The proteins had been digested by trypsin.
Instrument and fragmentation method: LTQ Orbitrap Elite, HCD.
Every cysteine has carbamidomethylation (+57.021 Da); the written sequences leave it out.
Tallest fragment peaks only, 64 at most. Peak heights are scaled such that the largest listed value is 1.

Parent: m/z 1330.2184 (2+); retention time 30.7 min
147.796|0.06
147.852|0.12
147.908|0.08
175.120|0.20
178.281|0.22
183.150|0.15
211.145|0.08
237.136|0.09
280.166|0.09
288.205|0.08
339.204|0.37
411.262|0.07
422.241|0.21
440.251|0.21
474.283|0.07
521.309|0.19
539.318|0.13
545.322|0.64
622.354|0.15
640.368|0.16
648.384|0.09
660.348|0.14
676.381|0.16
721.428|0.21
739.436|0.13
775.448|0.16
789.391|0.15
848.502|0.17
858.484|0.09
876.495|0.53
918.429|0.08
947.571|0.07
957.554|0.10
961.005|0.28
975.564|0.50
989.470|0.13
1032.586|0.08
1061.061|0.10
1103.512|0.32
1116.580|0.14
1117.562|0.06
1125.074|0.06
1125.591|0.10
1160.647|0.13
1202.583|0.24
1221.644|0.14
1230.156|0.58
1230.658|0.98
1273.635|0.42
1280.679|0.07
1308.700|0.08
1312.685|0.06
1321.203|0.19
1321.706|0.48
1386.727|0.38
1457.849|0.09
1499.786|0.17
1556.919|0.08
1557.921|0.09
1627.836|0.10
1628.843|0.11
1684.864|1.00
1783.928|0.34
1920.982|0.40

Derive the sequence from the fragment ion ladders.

The precursor at m/z 1330.2184, charge 2+, has a neutral mass of 2658.422 Da.

The y series goes from the C-terminus, and its starting value is water plus a proton (19.018):
y1 175.120: +156.102 = R
y2 288.205: +113.085 = L/I
y3 474.283: +186.078 = W
y4 545.322: +71.039 = A
y5 660.348: +115.026 = D
y6 789.391: +129.043 = E
y7 918.429: +129.038 = E
y8 989.470: +71.041 = A
y9 1103.512: +114.042 = N
y10 1202.583: +99.071 = V
y? 1499.786: +297.203 = an unresolved gap
y? 1627.836: +128.050 = Q
y? 1684.864: +57.028 = G
y? 1783.928: +99.064 = V
y? 1920.982: +137.054 = H
Step from the last y ion to MH+: 738.45 = an unresolved gap

In the b series, reading runs from the N-terminus and begins at a proton (1.007):
b? 411.262: +410.255 = an unresolved gap
b? 539.318: +128.056 = Q
b? 640.368: +101.050 = T
b? 739.436: +99.068 = V
b? 876.495: +137.059 = H
b? 975.564: +99.069 = V
b? 1032.586: +57.022 = G
b? 1160.647: +128.061 = Q
b? 1457.849: +297.202 = an unresolved gap
b? 1556.919: +99.070 = V

Combined: [410.255]QTVHVGQ[297.202]VNAEEDAWLR. These steps give only the mass of each gap. Any L could be I.

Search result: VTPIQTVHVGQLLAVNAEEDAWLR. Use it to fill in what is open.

The gap of 410.255 is VTPI, calculated 410.253.
The gap of 297.202 is LLA, calculated 297.205.
Its calculated mass is 2658.413 Da, and the precursor gives 2658.422.

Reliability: 99%
Annotation:
y1: 175.120
y2: 288.205
y3: 474.283
y4: 545.322
y5: 660.348
y6: 789.391
y7: 918.429
y8: 989.470
y9: 1103.512
y10: 1202.583
y13: 1499.786
y14: 1627.836
y15: 1684.864
y16: 1783.928
y17: 1920.982
y17 2+: 961.005
y19 2+: 1061.061
y22 2+: 1230.156
y23 2+: 1280.679
b4: 411.262
b5: 539.318
b6: 640.368
b7: 739.436
b8: 876.495
b9: 975.564
b10: 1032.586
b11: 1160.647
b14: 1457.849
b15: 1556.919
y20-NH3 2+: 1116.580
y22-NH3 2+: 1221.644
b3-H2O: 280.166
b5-H2O: 521.309
b6-H2O: 622.354
b7-H2O: 721.428
b8-H2O: 858.484
b9-H2O: 957.554
a8: 848.502
a9: 947.571
p-H2O 2+: 1321.203
p-NH3 2+: 1321.706
internal-PI-CO: 183.150
internal-PI: 211.145
internal-VH: 237.136
internal-PIQ: 339.204
internal-TPIQ: 440.251
internal-PIQTVH: 676.381
y22 2+ isotope: 1230.658
b15 isotope: 1557.921
y14 isotope: 1628.843